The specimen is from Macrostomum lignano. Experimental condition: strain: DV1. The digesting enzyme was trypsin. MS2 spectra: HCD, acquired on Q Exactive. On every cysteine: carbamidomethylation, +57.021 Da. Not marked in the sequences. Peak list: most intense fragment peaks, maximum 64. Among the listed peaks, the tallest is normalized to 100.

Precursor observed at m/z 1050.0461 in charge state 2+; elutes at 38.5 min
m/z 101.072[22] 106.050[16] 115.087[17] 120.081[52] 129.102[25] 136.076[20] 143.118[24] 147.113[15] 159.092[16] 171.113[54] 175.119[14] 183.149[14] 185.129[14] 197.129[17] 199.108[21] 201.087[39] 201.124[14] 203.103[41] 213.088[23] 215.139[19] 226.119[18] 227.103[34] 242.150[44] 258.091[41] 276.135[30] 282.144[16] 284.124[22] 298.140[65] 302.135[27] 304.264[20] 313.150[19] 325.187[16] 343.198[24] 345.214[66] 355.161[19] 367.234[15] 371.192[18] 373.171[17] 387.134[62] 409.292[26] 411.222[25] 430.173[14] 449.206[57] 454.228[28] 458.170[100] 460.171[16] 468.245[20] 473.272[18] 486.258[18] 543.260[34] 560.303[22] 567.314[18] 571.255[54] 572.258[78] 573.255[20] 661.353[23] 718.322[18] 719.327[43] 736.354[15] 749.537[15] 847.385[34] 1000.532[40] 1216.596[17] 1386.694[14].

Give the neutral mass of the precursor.
Taking the proton mass 1.00728 off the m/z and then multiplying by 2 gives 2098.078 Da.

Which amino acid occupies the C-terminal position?
Lysine, symbol K.

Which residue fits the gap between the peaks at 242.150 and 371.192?
Difference 129.042, in line with glutamate (E) (residue mass 129.043).

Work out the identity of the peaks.
147.11 y1, 345.21 y3, 473.27 y5, 560.30 y6, 661.35 y7, 1000.53 y10, 1216.60 y12, 171.11 b2, 242.15 b3, 371.19 b4, 129.10 y1-H2O, 454.23 b5-H2O, 567.31 b6-H2O, 143.12 a2, 343.20 a4, 226.12 int. GAP, 284.12 int. AET-H2O, 302.14 int. AET, 313.15 int. SGAP, 373.17 int. AAET, 101.07 immonium Q

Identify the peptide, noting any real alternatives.
VAAETLQGISEPLETSGAPTK
Estimated confidence: 0.99

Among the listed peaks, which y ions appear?
y1, y3, y5, y6, y7, y10 and y12.

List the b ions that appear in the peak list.
b2, b3 and b4.

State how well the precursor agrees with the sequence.
Computed m/z 1050.0470, giving -0.8 ppm error.

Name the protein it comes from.
non-specific serine/threonine protein kinase (BOX15_Mlig034205g3, A0A267EX76), residues 1899 to 1919; number of other genes with the same peptide: 3.